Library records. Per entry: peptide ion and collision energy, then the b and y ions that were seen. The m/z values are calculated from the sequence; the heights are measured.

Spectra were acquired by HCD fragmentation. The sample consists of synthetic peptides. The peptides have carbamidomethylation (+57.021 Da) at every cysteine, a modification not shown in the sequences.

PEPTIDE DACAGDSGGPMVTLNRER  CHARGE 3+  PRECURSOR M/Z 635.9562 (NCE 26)
175.119 [2%] y1
187.071 [6%] b2
347.102 [18%] b3
418.139 [4%] b4
475.161 [1%] b5
558.303 [2%] y9^2
586.814 [2%] y10^2
615.325 [13%] y11^2
658.841 [30%] y12^2
716.354 [16%] y13^2
744.865 [100%] y14^2
780.383 [78%] y15^2
860.399 [17%] y16^2

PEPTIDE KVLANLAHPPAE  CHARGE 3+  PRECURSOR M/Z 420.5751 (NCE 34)
148.060 [100%] y1
219.098 [9%] y2
228.171 [7%] b2
316.150 [9%] y3
341.255 [11%] b3
412.292 [10%] b4
413.203 [52%] y4
424.261 [46%] b8^2
472.787 [12%] b9^2
521.314 [2%] b10^2
526.335 [8%] b5
550.262 [2%] y5
556.832 [5%] b11^2
566.311 [1%] y11^2
621.299 [3%] y6
639.419 [5%] b6
710.456 [20%] b7
734.383 [2%] y7
847.515 [23%] b8

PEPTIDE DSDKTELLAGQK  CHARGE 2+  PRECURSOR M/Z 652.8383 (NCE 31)
147.113 [48%] y1
203.066 [16%] b2
275.171 [10%] y2
315.203 [12%] y6^2
332.193 [43%] y3
403.230 [46%] y4
446.188 [10%] b4
494.295 [41%] y9^2
516.314 [29%] y5
547.236 [12%] b5
551.809 [27%] y10^2
595.325 [49%] y11^2
629.398 [21%] y6
676.278 [13%] b6
758.441 [50%] y7
789.362 [23%] b7
859.488 [100%] y8
902.447 [15%] b8
973.484 [10%] b9
987.583 [17%] y9

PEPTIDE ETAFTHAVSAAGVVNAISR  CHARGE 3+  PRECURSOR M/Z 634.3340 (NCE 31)
175.119 [25%] y1
231.098 [8%] b2
262.151 [18%] y2
302.135 [3%] b3
330.195 [3%] y6^2
375.235 [18%] y3
446.272 [30%] y4
472.727 [3%] b9^2
508.246 [3%] b10^2
543.764 [3%] b11^2
560.315 [90%] y5
572.275 [6%] b12^2
659.383 [100%] y6
687.310 [4%] b6
758.347 [12%] b7
758.452 [13%] y7
815.473 [57%] y8
835.952 [7%] y17^2
857.415 [10%] b8
886.510 [22%] y9
944.447 [9%] b9
957.548 [8%] y10
1015.484 [9%] b10
1044.580 [10%] y11
1086.521 [4%] b11
1143.543 [26%] b12
1242.611 [9%] b13

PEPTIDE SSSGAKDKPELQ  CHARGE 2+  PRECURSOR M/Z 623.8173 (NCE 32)
147.076 [100%] y1
175.071 [19%] b2
260.160 [25%] y2
262.103 [18%] b3
319.125 [3%] b4
390.162 [7%] b5
486.256 [18%] y4
493.269 [15%] y9^2
494.241 [6%] b10^2
518.257 [3%] b6
536.785 [49%] y10^2
550.783 [16%] b11^2
580.301 [14%] y11^2
614.351 [9%] y5
633.284 [10%] b7
729.378 [11%] y6
761.379 [14%] b8
857.473 [15%] y7
928.510 [6%] y8
985.531 [10%] y9
987.474 [15%] b10
1072.563 [10%] y10
1100.558 [16%] b11